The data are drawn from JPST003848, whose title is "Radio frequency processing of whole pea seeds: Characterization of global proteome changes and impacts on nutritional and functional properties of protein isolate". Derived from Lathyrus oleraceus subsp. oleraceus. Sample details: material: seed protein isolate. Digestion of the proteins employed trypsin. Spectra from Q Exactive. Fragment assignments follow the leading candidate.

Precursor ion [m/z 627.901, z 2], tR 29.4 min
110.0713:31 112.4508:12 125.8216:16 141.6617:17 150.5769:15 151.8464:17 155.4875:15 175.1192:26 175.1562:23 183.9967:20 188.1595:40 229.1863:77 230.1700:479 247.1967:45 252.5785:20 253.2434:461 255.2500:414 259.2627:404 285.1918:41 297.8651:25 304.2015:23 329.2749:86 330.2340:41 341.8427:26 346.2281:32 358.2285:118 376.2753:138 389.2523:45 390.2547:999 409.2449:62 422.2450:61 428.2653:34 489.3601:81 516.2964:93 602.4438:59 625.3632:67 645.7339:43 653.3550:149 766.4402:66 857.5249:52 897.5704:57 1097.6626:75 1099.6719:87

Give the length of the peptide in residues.
Residue count: 7.

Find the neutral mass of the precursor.
Multiplying (m/z − 1.00728) by 2 gives a neutral mass of 1253.787 Da.

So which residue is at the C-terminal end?
The residue is lysine (K).

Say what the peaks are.
110.0713,H immonium
230.1700,intact tag
330.2340,a1
358.2285,b1
376.2753,y1
489.3601,y2
516.2964,b3
602.4438,y3
625.3632,a4
653.3550,b4
766.4402,b5
897.5704,y6

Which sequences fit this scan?
(+229.16)-QASHLLK(+229.16)
Assignment confidence: 0.98

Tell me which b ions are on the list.
b1, b3, b4 and b5.

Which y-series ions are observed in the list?
y1, y2, y3 and y6.

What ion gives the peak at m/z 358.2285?
At m/z 358.2285: b1, corresponding to the first residue (Q), charge 1+.

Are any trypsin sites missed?
No missed cleavages.